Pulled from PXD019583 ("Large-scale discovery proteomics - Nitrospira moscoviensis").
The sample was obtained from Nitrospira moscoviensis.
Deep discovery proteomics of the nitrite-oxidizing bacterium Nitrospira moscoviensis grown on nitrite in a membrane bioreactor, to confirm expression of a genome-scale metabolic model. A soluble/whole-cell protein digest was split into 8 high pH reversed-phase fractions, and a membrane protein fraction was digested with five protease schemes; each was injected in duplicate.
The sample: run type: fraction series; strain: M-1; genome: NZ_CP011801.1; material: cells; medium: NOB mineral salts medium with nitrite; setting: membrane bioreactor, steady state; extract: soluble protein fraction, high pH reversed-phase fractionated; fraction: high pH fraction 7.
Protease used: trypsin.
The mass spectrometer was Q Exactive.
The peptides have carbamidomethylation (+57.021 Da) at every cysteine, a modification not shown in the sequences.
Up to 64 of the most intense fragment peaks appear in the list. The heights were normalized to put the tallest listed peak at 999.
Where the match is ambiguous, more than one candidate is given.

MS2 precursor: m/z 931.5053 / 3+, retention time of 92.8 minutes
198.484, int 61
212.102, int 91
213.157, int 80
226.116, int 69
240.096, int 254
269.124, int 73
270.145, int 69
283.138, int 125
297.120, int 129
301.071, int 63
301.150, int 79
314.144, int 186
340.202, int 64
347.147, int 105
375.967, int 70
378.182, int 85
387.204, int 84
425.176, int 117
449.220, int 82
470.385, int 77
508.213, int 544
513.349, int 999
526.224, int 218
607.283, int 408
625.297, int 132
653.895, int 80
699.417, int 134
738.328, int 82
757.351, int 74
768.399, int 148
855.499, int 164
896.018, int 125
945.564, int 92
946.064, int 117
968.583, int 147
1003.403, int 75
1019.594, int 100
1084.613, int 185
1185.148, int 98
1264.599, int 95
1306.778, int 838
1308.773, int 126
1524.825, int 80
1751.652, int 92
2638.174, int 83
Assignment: [Gln->pyro-Glu]-QQGQTVMFVAIDGKPAGLLGVADPIKR, 90%
Mods: cyclisation to pyroglutamate on the N-terminus
Error: -4.1 ppm
Bond coverage: 12 of 26
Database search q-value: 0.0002
Protein match: P-type copper-exporting ATPase (actP, A0A0K2GE73)
Location: 692-718
Protein's organism: Nitrospira moscoviensis
Measured neutral mass: 2791.494 Da
Order not fixed by the main ion series: Q1-Q2, M7-F8, A10-K14, P15-L18, G20-V21, A22-D23, P24-R27
Peak annotations: y4 at 513.349; y13 at 1306.778; b5-H2O at 508.213; b6-H2O at 607.283; b2 at 240.096; b5 at 526.224; internal QGQ at 314.144; y21++ at 1084.613; y8 at 855.499; y9 at 968.583; y6 at 699.417; b6 at 625.297; b3 at 297.120; y18++ at 896.018; b4 at 425.176; y19++ M+1 at 946.064; y19++ at 945.564; a2 at 212.102; internal VMF at 378.182; b7-H2O at 738.328; internal MFVA at 449.220; y13++ at 653.895; internal DGK at 301.150; a3 at 269.124; internal PAG at 226.116